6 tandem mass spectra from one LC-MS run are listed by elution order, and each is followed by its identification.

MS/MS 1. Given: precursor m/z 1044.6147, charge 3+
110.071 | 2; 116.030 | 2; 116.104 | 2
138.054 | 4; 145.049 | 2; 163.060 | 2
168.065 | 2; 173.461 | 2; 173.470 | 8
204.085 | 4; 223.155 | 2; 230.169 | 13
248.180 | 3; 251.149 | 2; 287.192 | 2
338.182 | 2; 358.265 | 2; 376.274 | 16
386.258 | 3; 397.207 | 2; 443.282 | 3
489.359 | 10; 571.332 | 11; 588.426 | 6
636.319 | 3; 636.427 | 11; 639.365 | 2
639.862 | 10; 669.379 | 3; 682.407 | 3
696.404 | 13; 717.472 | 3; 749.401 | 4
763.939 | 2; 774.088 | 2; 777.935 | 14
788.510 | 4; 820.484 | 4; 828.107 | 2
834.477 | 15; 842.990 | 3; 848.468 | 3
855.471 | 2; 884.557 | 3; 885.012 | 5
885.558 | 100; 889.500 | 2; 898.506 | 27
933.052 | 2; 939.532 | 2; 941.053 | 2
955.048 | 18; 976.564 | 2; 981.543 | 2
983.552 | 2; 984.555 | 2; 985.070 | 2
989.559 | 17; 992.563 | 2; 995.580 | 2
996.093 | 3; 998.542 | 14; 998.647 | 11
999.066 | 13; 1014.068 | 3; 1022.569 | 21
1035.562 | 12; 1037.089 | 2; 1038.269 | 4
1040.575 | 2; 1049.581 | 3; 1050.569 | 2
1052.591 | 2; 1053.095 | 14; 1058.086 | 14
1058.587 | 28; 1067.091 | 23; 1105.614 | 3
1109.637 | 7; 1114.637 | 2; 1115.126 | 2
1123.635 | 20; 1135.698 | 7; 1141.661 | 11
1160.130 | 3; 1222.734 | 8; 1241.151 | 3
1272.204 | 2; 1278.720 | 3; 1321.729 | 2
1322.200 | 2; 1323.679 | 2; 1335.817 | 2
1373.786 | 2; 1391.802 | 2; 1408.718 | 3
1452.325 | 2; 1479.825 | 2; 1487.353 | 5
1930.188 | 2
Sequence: [+229.1629]-GVGPEK[+229.1629]DHIYLQLSHLPAEVLK[+229.1629] as its M+1 isotope (0.99)
Backbone bonds with an ion: 20 of 21 | From protein: Succinate dehydrogenase [ubiquinone] flavoprotein subunit, mitochondrial (CTHT_0057970, G0SCP6) | Measured neutral mass: 3130.822 Da (M+1 peak)
Peak annotations:
  110.071 immonium H
  223.155 HI-CO internal
  230.169 tag ion
  251.149 HI internal
  287.192 b1
  338.182 LSH internal
  358.265 a2
  376.274 y1
  386.258 b2
  397.207 PAEV internal
  443.282 b3
  489.359 y2
  571.332 b7++
  588.426 y3
  639.862 b8++
  669.379 b5
  696.404 b9++
  717.472 y4
  777.935 b10++
  788.510 y5
  834.477 b11++
  885.558 y6
  889.500 b12-H2O++
  898.506 b12++
  955.048 b13++
  989.559 b14-H2O++
  995.580 y15++
  998.647 y7
  1038.269 precursor-H2O+++
  1053.095 y16++
  1058.086 b15-H2O++
  1058.587 b15-NH3++
  1067.091 b15++
  1114.637 b16-H2O++
  1115.126 b16-NH3++
  1123.635 b16++
  1135.698 y8
  1141.661 b7
  1222.734 y9
  1272.204 b19++
  1278.720 b8
  1321.729 b20++
  1335.817 y10
  1373.786 b9-H2O
  1391.802 b9

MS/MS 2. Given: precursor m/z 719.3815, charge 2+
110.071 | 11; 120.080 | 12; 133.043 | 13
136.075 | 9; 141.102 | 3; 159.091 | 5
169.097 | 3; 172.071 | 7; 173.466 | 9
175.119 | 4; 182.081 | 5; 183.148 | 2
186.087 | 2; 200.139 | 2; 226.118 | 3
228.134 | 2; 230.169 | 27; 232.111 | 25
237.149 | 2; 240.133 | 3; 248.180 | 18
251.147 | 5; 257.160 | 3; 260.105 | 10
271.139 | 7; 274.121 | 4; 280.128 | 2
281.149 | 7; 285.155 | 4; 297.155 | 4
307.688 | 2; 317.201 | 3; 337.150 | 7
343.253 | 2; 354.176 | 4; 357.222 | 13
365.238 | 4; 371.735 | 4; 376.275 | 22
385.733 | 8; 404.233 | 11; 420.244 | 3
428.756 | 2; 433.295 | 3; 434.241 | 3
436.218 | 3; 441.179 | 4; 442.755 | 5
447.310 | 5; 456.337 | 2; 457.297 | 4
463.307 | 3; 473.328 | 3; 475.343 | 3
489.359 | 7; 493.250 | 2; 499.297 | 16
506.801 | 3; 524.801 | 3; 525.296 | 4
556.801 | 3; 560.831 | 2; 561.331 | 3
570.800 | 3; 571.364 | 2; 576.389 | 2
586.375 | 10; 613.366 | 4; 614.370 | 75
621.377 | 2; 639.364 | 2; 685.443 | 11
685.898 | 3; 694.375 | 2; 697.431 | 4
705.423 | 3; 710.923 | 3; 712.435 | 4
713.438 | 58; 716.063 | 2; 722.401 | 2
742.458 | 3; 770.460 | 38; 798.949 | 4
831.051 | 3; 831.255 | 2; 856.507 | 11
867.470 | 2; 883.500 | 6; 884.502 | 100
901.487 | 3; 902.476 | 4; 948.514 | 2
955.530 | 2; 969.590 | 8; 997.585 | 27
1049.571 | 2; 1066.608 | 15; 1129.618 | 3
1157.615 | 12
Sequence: [+229.1629]-SSPLVGNIC[+57.0215]VY (0.99)
Backbone bonds with an ion: 9 of 10 | From protein: AMP-dependent synthetase/ligase domain-containing protein (CTHT_0030170, G0S3P9) | Measured neutral mass: 1436.748 Da | Cleavage: one end was not made by the enzyme
Peak annotations:
  133.043 immonium C(cam)
  136.075 immonium Y
  172.071 GN internal
  182.081 y1
  200.139 NI-CO internal
  228.134 NI internal
  230.169 tag ion
  232.111 C[+57.0215]V-CO internal
  260.105 C[+57.0215]V internal
  271.139 VGN internal
  274.121 IC[+57.0215] internal
  281.149 y2
  285.155 GNI internal
  317.201 b1
  404.233 b2
  441.179 y3
  586.375 a4
  614.370 b4
  685.443 a5
  713.438 b5
  770.460 b6
  856.507 a7
  867.470 b7-NH3
  884.502 b7
  969.590 a8
  997.585 b8
  1129.618 a9
  1157.615 b9

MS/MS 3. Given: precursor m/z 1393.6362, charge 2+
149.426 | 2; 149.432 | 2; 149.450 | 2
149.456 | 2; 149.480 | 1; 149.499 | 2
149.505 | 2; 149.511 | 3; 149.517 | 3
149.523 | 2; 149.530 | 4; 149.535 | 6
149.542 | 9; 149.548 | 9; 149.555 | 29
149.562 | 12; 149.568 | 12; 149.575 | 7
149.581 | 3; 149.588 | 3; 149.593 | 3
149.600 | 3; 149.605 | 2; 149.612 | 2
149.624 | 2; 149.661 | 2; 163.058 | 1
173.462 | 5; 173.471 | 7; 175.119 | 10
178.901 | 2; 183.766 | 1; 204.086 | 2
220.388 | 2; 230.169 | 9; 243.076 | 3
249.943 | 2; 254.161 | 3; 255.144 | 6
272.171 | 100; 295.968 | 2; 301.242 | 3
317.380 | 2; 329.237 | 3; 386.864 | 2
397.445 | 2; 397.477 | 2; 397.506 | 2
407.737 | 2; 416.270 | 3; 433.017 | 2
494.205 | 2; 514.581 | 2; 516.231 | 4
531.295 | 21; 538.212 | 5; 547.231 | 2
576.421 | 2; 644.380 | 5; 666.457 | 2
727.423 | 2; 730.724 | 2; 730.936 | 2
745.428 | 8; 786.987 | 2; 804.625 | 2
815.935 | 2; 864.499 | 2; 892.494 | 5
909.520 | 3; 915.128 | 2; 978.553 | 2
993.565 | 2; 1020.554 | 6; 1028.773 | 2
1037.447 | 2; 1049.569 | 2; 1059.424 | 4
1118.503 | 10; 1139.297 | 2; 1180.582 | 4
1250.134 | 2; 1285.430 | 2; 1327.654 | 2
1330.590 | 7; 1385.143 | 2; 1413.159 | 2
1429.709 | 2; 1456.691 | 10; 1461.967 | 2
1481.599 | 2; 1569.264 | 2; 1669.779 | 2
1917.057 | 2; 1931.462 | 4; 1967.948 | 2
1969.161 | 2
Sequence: [+229.1629]-VSDLTFQC[+57.0215]FEPN[+0.9840]NQMVVC[+57.0215]DPR (0.90)
Backbone bonds with an ion: 14 of 20 | From protein: Tubulin alpha chain (CTHT_0073290, G0SHT4) | Measured neutral mass: 2785.258 Da
Peak annotations:
  175.119 y1
  230.169 tag ion
  254.161 y2-H2O
  255.144 y2-NH3
  272.171 y2
  301.242 a1
  329.237 b1
  416.270 b2
  531.295 b3
  547.231 y4
  644.380 b4
  727.423 b5-H2O
  745.428 b5
  864.499 a6
  892.494 b6
  1020.554 b7
  1118.503 y9
  1180.582 b8
  1327.654 b9
  1330.590 y11
  1456.691 b10

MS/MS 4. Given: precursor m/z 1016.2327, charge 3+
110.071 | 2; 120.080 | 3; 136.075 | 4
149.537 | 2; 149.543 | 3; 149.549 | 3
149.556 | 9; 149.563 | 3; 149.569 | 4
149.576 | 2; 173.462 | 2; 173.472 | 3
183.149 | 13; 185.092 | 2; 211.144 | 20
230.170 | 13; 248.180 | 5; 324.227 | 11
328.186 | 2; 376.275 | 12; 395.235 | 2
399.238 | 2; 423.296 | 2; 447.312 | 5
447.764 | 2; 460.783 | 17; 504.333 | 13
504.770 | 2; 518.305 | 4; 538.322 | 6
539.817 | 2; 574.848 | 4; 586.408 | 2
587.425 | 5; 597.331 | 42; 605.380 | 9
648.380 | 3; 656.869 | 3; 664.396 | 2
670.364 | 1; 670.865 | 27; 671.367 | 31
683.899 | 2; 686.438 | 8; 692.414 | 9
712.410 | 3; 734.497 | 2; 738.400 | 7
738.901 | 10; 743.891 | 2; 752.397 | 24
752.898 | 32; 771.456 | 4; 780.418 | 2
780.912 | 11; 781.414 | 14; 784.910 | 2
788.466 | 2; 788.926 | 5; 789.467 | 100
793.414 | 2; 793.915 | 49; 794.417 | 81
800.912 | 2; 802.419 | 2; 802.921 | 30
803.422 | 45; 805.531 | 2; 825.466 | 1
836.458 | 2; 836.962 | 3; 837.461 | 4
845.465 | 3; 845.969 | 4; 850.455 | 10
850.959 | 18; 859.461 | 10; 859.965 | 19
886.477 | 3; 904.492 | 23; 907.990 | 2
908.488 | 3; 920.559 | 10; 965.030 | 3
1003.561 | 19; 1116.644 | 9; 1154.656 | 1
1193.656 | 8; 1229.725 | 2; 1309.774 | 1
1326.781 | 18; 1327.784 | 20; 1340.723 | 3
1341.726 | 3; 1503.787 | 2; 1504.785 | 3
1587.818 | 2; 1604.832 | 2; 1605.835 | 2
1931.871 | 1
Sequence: [+229.1629]-K[+229.1629]FADGTDFYTLPIIVDPSTGAK[+229.1629] as its M+3 isotope (0.99)
Backbone bonds with an ion: 20 of 21 | From protein: GST N-terminal domain-containing protein (CTHT_0068990, G0SH75) | Measured neutral mass: 3045.676 Da (M+3 peak)
Peak annotations:
  120.080 immonium F
  136.075 immonium Y
  183.149 LP-CO internal
  185.092 PS internal
  211.144 LP internal
  230.170 tag ion
  324.227 LPI internal
  328.186 IVD internal
  376.275 y1
  395.235 y6++
  423.296 PIIV internal
  447.312 y2
  460.783 b4++
  504.333 y3
  538.322 PIIVD internal
  539.817 b6++
  587.425 b1
  597.331 b7++
  605.380 y4
  670.865 b8++
  671.367 b8++ 13C
  692.414 y5
  734.497 b2
  752.397 b9++
  752.898 b9++ 13C
  771.456 y6-H2O
  789.467 y6
  793.915 b10-H2O++
  794.417 b10-H2O++ 13C
  802.921 b10++
  803.422 b10++ 13C
  805.531 b3
  850.455 b11-H2O++
  850.959 b11-H2O++ 13C
  859.461 b11++
  859.965 b11++ 13C
  886.477 y7-H2O
  904.492 y7
  907.990 b12++
  908.488 b12++ 13C
  920.559 b4
  1003.561 y8
  1116.644 y9
  1193.656 b7
  1229.725 y10
  1326.781 y11
  1327.784 y11 13C
  1340.723 b8
  1341.726 b8 13C
  1503.787 b9
  1504.785 b9 13C
  1587.818 b10-NH3
  1604.832 b10
  1605.835 b10 13C

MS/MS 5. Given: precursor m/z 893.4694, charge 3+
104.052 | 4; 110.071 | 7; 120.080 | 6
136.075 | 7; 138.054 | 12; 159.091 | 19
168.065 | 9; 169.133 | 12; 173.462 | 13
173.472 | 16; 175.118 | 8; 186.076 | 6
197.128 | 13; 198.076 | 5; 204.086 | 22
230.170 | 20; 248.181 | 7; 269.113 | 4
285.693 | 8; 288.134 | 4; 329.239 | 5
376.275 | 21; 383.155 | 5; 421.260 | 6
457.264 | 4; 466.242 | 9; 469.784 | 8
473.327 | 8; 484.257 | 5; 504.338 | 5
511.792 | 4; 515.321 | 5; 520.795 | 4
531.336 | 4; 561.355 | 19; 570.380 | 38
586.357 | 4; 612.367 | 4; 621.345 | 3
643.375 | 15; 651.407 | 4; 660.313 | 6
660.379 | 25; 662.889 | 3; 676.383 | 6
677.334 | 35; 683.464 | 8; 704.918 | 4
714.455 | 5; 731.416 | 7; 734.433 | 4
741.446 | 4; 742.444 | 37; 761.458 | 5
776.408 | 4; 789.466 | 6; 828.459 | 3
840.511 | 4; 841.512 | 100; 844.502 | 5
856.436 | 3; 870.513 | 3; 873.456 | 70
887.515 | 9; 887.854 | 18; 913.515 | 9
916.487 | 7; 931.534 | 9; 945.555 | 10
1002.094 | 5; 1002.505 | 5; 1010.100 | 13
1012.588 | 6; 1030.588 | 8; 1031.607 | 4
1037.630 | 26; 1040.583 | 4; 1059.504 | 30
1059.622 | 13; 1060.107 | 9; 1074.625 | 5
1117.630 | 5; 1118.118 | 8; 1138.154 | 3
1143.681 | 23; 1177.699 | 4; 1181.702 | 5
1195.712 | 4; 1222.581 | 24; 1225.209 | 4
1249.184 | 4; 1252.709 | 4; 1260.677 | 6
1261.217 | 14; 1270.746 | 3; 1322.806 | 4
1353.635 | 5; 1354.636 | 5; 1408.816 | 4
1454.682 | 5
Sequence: [+229.1629]-VWAGVVPVWTMYGEPVPAGYNR as its M+1 isotope (0.90)
Backbone bonds with an ion: 16 of 21 | From protein: Putative FMN binding protein (CTHT_0043080, G0SAQ1) | Measured neutral mass: 2677.386 Da (M+1 peak)
Peak annotations:
  104.052 immonium M
  136.075 immonium Y
  159.091 immonium W
  175.118 y1
  230.170 tag ion
  329.239 b1
  484.257 PVWT internal
  515.321 b2
  586.357 b3
  643.375 b4
  660.313 y6-NH3
  677.334 y6
  742.444 b5
  776.408 y7
  841.512 b6
  856.436 y8-NH3
  873.456 y8
  1002.505 y9
  1037.630 b8
  1059.504 y10
  1222.581 y11
  1353.635 y12
  1354.636 y12 13C
  1454.682 y13

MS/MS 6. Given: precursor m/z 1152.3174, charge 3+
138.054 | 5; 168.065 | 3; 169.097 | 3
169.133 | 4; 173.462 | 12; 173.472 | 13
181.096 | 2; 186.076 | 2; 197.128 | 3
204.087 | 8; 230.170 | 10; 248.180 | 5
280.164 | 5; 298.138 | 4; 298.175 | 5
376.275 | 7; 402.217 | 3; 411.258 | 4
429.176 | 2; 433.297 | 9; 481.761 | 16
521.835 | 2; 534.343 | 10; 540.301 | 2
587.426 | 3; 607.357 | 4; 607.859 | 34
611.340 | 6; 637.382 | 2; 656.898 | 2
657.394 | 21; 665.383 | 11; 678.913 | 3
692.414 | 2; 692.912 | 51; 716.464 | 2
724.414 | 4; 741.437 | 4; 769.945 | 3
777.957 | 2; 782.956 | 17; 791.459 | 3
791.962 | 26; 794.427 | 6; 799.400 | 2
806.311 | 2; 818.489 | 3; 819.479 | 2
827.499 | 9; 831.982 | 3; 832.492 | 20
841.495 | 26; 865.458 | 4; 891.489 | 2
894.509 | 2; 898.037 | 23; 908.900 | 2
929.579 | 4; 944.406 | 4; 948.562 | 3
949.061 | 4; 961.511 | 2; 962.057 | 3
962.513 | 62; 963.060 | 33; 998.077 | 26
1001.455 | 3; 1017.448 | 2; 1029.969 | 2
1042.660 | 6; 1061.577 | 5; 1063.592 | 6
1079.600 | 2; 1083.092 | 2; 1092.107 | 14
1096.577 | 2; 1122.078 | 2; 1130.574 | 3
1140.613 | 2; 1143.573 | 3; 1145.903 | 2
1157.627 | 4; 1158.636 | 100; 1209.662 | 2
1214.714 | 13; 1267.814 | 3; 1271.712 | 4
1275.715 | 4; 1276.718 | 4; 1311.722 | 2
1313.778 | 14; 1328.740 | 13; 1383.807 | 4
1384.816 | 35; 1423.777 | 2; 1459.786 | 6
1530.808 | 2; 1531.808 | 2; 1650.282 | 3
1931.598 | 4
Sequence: [+229.1629]-K[+229.1629]EGGVLGDVAPTVLEAMGLPVPAEMTGK[+229.1629] as its M+1 isotope (0.99)
Backbone bonds with an ion: 24 of 27 | From protein: 2,3-bisphosphoglycerate-independent phosphoglycerate mutase (CTHT_0016420, G0S293) | Measured neutral mass: 3453.930 Da (M+1 peak)
Peak annotations:
  169.097 AP internal
  169.133 PV-CO internal
  197.128 PV internal
  230.170 tag ion
  280.164 PTV-H2O internal
  298.138 PAE internal
  298.175 PTV internal
  376.275 y1
  411.258 PTVL internal
  429.176 PAEM internal
  433.297 y2
  481.761 y7++
  521.835 b6++
  534.343 y3
  540.301 PTVLE internal
  587.426 b1
  607.859 b8++
  611.340 PTVLEA internal
  657.394 b9++
  665.383 y4
  692.912 b10++
  716.464 b2
  741.437 b11++
  782.956 b12-H2O++
  791.962 b12++
  794.427 y5
  832.492 b13-H2O++
  841.495 b13++
  865.458 y6
  898.037 b14++
  929.579 b5
  962.513 y7
  998.077 b16++
  1042.660 b6
  1061.577 y8
  1063.592 b17++
  1092.107 b18++
  1158.636 y9
  1214.714 b8
  1271.712 y10
  1311.722 y11-NH3
  1313.778 b9
  1328.740 y11
  1384.816 b10
  1459.786 y12
  1530.808 y13
  1531.808 y13 13C

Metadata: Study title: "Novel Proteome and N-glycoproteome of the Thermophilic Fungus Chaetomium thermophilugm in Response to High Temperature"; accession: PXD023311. Biological source: Thermochaetoides thermophila. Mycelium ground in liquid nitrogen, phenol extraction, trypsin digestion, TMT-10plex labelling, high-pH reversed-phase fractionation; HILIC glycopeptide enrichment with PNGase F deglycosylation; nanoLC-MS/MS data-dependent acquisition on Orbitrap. Conditions of this sample: strain: CGMCC 3.17990; material: mycelium; medium: CCM medium; time: 3 days growth; temperature: 30, 50 and 55 °C mixed in one TMT set; fraction: 13. The protease used was trypsin. The mass spectrometer used was Q Exactive Plus, with HCD as the fragmentation method.